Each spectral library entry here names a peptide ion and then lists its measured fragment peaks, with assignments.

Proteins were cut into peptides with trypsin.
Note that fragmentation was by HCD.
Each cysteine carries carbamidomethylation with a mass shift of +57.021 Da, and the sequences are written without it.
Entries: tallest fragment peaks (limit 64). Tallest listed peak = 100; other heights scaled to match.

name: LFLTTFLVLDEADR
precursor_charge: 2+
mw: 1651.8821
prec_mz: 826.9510
mz_values: [175.1193, 193.5002, 215.1387, 233.1661, 244.0375, 261.1606, 298.1803, 474.6901, 623.3369, 647.7203, 718.3396, 817.4085, 930.4916, 1077.5651, 1178.6224, 1279.6462, 1615.2242]
intensity_values: [55, 24, 27, 88, 26, 100, 28, 26, 26, 28, 43, 69, 65, 94, 58, 93, 34]
label: ["y1", null, "internal-LT", "a2", null, "b2", null, null, null, null, "y6", "y7", "y8", "y9", null, "y11", null]
Confidence: secure

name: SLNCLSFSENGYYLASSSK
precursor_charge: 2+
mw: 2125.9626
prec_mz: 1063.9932
mz_values: [173.1285, 184.0719, 201.1242, 216.9885, 228.1343, 234.1454, 241.1895, 246.1282, 251.1306, 270.1444, 274.1227, 275.0802, 297.1568, 299.5639, 314.1983, 315.1670, 321.1786, 332.1935, 343.1451, 384.1884, 388.1658, 408.2091, 447.2037, 457.1864, 458.1712, 475.1972, 479.2460, 497.2665, 523.2114, 529.2391, 560.2863, 592.3348, 653.2629, 675.3105, 697.2631, 755.3909, 918.4749, 975.4796, 1047.4924, 1089.5201, 1218.5729, 1287.5641, 1288.5970, 1305.6038, 1452.6558, 1453.6456, 1454.6899, 1522.6832, 1539.6973, 1541.7092, 1574.6598, 1652.7792, 1653.7650]
intensity_values: [46, 8, 32, 10, 18, 14, 12, 14, 7, 9, 18, 50, 11, 7, 10, 29, 22, 33, 14, 35, 23, 45, 13, 14, 13, 41, 78, 9, 9, 11, 15, 57, 9, 10, 9, 45, 14, 34, 10, 27, 34, 11, 13, 78, 47, 51, 19, 11, 100, 31, 15, 19, 29]
label: ["a2", null, "b2", null, "internal-LN", "y2", null, "internal-CL-CO", null, null, "internal-CL", "internal-NC", "b3-H2O", null, null, "b3", "y3", null, null, null, "internal-LNC", "y4", "a4", "b4-H2O", "b4-NH3", "b4", "y5", null, null, null, null, "y6", null, "b6", null, "y7", null, "y9", null, "y10", "y11", null, null, "y12", "y13", null, null, "y14-NH3", "y14", null, null, "y15", null]
Confidence: secure